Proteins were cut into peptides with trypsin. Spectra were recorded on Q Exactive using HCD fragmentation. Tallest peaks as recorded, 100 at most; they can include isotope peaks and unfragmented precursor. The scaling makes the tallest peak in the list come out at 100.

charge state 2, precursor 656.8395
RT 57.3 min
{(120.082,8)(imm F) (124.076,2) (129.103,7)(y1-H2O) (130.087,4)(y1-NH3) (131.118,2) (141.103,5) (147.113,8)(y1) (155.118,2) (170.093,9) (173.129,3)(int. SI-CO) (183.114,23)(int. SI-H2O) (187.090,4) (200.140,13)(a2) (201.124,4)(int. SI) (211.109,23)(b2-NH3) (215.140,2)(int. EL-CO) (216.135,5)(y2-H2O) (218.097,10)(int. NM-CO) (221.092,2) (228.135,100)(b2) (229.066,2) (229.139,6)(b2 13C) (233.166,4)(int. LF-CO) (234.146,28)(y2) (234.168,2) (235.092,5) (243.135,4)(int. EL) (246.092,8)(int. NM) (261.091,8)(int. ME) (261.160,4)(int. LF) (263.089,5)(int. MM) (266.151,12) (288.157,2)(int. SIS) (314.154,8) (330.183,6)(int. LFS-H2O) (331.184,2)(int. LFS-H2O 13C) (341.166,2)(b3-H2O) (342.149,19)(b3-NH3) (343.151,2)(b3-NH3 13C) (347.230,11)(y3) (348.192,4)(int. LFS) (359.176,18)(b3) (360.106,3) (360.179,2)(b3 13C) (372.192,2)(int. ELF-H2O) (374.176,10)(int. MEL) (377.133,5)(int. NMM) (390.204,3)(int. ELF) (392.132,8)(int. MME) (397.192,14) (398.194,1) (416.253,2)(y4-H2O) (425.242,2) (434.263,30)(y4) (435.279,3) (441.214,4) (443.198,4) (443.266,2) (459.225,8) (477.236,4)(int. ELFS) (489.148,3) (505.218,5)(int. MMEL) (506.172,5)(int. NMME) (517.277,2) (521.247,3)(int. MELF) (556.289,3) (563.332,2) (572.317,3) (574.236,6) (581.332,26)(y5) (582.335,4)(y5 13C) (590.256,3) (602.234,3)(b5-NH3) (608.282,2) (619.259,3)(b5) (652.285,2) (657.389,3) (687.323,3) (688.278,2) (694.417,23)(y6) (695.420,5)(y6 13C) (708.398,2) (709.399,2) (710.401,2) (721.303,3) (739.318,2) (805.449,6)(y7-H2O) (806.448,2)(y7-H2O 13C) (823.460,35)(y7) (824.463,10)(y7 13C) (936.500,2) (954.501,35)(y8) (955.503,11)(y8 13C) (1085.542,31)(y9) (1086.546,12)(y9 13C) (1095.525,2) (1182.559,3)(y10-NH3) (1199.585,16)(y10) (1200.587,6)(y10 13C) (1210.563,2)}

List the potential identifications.
INMMELFSISK
Reliability: secure

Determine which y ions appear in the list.
y1, y2, y3, y4, y5, y6, y7, y8, y9 and y10.

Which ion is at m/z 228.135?
Peak m/z 228.135 -> b2: the first 2 residues (IN), charge 1+.

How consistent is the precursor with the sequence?
The error is +5.9 ppm, given a calculated m/z of 656.8356.

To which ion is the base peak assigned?
The ion b2 accounts for m/z 228.135: the first 2 residues (IN), charge 1+.